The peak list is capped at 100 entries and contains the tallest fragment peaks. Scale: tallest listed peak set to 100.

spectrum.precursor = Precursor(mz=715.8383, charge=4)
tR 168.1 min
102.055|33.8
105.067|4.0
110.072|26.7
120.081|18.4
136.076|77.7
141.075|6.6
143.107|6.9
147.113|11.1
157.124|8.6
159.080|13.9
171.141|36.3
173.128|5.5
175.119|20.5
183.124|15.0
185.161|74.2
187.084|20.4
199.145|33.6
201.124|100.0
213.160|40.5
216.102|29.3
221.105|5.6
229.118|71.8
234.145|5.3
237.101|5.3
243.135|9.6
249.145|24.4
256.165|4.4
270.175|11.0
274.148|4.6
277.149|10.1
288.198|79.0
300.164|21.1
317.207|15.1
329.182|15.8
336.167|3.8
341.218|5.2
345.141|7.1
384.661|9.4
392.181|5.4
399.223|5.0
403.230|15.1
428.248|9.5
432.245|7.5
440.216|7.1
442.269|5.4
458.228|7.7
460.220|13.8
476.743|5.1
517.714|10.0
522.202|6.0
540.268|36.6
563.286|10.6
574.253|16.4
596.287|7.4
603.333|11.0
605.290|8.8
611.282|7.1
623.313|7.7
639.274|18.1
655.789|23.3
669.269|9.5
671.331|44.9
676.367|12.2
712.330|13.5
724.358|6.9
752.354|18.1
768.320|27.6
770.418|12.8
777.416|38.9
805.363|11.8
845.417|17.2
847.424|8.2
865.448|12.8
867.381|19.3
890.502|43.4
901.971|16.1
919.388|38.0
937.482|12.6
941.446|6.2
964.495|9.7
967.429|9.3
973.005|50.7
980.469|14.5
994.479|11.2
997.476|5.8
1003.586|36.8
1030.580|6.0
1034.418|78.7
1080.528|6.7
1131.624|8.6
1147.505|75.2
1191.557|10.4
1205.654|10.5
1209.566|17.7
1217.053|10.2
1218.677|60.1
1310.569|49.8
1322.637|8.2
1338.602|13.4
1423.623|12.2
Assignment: VEESGEHVILGTGELYLDC[+45.9877]VMHDLR
Match confidence: 99%
Calculated monoisotopic mass: 2859.3241 Da
Precursor error: -0.0 ppm
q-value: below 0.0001
Precursor neutral mass: 2859.324 Da
Order taken from the database: V1-E2, E3-H7, L10-T12, G13-E14, C19-V20, M21-H22, D23-L24
Peak labels: 201.124 [a2]; 1034.418 [y8]; 136.076 [Imm-Y]; 1147.505 [y9]; 229.118 [b2]; 1310.569 [y10]; 671.331 [y5]; 213.160 [int(VI)]; 919.388 [y7]; 102.055 [Imm-E]; 768.320 [b7]; 110.072 [Imm-H]; 655.789 [y10++]; 175.119 [y1]; 867.381 [b8]; 574.253 [y9++]; 329.182 [int(LGTG)]; 403.230 [y3]; 980.469 [b9]; 712.330 [y11++]; 805.363 [y13++]; 517.714 [y8++]; 243.135 [int(EL)]; 384.661 [b7++]; 345.141 [int(GTGE)]; 997.476 [y17++]; 392.181 [int(YLD)]; 336.167 [y5++]

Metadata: Sample species: Gallus gallus. Experimental condition: strain: specific-pathogen-free White Leghorn; material: spleen; time: 4 days post-infection. Proteolysis was carried out with trypsin. Instrument | Q Exactive.